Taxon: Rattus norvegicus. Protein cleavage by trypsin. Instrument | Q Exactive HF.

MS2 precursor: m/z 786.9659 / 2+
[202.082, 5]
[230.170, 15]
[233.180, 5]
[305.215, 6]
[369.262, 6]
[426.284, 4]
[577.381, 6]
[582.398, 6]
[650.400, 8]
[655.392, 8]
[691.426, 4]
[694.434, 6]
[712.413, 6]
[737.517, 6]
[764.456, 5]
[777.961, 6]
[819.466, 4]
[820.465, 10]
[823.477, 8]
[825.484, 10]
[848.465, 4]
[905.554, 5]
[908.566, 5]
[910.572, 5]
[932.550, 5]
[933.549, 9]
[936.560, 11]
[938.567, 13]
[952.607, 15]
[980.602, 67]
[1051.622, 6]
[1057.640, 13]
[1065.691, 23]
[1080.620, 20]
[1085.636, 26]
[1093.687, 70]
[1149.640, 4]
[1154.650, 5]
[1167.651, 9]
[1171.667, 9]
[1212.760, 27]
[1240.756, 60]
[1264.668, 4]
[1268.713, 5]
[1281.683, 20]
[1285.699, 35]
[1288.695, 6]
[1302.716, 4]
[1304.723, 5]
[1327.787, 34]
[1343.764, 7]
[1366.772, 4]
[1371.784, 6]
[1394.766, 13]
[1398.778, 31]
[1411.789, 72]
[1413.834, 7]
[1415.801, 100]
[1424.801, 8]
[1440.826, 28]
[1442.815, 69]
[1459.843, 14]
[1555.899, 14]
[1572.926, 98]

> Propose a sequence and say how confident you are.
#1 [TMTpro]-K[TMTpro]NELFSNL (prob. 95%)

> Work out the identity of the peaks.
whole tag 305.215
b6-H2O(2+) 655.392
b7-H2O(2+) 712.413
b1 737.517
prec-H2O(2+) 777.961
a3 952.607
b3 980.602
a4 1065.691
b4 1093.687
a5 1212.760
b5 1240.756
b6 1327.787
b7-NH3 1424.801
prec 1572.926

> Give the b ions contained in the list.
b1, b3, b4, b5 and b6.

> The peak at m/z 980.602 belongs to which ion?
m/z 980.602 is b3: the first 3 residues (KNE), charge 1+.

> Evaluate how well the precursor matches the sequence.
The calculated m/z equals 786.9657; accordingly, the error equals +0.3 ppm.